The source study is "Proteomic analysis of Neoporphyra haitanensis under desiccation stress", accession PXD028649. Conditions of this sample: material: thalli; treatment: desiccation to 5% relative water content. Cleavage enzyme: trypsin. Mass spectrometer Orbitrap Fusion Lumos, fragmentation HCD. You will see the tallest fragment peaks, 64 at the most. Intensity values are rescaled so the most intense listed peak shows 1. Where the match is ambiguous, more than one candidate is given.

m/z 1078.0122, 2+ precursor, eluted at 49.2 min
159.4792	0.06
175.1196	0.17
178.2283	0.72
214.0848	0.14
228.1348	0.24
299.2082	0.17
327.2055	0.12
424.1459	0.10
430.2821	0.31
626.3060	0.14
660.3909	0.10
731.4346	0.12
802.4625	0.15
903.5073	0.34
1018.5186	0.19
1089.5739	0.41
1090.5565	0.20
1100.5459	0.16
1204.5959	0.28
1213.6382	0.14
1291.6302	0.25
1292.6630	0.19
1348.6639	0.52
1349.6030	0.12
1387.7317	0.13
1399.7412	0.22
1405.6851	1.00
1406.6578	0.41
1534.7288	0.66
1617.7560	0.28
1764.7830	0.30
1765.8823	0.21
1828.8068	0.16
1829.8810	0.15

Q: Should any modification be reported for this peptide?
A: Yes, namely oxidation on M6.

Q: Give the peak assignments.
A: 175.12 (y1 +R), 430.28 (y4 +ALA), 660.39 (y6 +MV), 731.43 (y7 +A), 802.46 (y8 +A), 903.51 (y9 +T), 1018.52 (y10 +D), 1089.57 (y11 +A), 1204.60 (y12 +D), 1291.63 (y13 +S), 1348.66 (y14 +G), 1405.69 (y15 +G), 1534.73 (y16 +E), 1828.81 (y18 +FM(ox)), 228.13 (b3 +AVG), 327.21 (b4 +V), 1617.76 (y17-CH4SO), 299.21 (a4)

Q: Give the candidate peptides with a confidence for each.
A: {"AVGVFM(ox)EGGSDADTAAMVALAR": "near certain, 99%"}

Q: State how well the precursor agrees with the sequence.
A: The error is +0.6 ppm, given a calculated m/z of 1078.0115.

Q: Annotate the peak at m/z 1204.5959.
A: That peak, m/z 1204.5959, is y12: the last 12 residues (DADTAAMVALAR), charge 1+.